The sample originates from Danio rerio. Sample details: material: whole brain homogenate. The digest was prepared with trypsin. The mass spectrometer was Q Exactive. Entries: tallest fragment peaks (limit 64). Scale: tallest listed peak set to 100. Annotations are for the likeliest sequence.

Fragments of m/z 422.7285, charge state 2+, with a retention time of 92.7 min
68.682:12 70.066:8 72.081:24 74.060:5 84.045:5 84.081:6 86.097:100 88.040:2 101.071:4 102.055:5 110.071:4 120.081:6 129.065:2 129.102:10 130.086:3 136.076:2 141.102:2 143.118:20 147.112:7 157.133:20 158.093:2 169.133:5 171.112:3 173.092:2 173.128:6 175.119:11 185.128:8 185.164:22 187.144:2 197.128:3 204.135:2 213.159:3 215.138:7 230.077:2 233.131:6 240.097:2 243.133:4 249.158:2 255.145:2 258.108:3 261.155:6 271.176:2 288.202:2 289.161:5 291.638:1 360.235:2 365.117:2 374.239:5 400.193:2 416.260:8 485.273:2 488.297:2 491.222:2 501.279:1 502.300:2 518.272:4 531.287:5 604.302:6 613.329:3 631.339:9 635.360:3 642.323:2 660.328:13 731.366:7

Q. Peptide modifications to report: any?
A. No, none.

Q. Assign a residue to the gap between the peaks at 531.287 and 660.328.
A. The observed gap, 129.041, agrees with the residue mass of glutamate (E), 129.043.

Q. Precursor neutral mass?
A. With 1.00728 as the proton mass, (m/z − 1.00728) × 2 = 843.442 Da.

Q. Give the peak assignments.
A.
| m/z | ion |
|---|---|
| 175.12 | y1 |
| 288.20 | y2 |
| 416.26 | y3 |
| 531.29 | y4 |
| 660.33 | y5 |
| 731.37 | y6 |
| 185.13 | b2 |
| 158.09 | y1-NH3 |
| 271.18 | y2-NH3 |
| 642.32 | y5-H2O |
| 157.13 | a2 |
| 84.05 | immonium E-H2O |
| 86.10 | immonium L/I |
| 88.04 | immonium D |
| 101.07 | immonium Q |
| 102.06 | immonium E |

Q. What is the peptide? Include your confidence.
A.
1. LAEDQLR | near certain, 99%

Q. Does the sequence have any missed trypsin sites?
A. It has none.

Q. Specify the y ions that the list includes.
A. y1, y2, y3, y4, y5 and y6.

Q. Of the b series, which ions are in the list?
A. b2.

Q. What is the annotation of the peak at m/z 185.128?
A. What appears at m/z 185.128 is b2, namely the first 2 residues (LA), charge 1+.